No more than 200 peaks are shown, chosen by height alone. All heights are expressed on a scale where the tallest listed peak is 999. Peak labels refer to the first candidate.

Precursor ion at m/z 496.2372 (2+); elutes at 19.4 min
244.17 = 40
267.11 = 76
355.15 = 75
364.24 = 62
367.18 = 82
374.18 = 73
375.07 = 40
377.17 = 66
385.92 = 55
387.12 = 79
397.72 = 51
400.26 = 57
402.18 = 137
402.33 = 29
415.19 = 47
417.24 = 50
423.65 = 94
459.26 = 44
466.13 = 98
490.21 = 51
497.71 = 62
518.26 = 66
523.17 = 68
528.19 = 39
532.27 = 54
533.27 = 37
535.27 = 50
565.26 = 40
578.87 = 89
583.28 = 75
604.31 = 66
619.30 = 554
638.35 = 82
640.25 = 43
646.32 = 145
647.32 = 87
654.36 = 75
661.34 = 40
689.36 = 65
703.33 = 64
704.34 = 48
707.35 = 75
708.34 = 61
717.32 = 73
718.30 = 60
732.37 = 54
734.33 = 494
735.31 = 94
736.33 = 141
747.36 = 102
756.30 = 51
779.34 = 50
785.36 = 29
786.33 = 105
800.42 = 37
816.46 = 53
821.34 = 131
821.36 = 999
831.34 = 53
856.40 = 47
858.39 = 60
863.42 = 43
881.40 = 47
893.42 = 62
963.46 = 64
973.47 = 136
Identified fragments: 417.24 -> y3; 532.27 -> y4; 619.30 -> y5; 734.33 -> y6; 821.36 -> y7; 402.18 -> y7-H2O^2; 355.15 -> b4-H2O; 533.27 -> y4 iso1
Call: GLSDSDIER (secure, 99%)
Modifications: none
Formula: C39H66N12O18
Bonds covered: 5 of 8
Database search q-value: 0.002
Protein: Chaperone protein DnaK (dnaK, P20442)
Protein positions: 501-509
Species: Caulobacter vibrioides
Residues whose order the peaks leave open: G1-L2, I7-R9

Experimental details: The analysed material came from Caulobacter vibrioides NA1000. Conditions of this sample: strain: NA1000; medium: PYE. The protein sample was treated with trypsin for digestion. The instrument in this experiment was timsTOF Pro.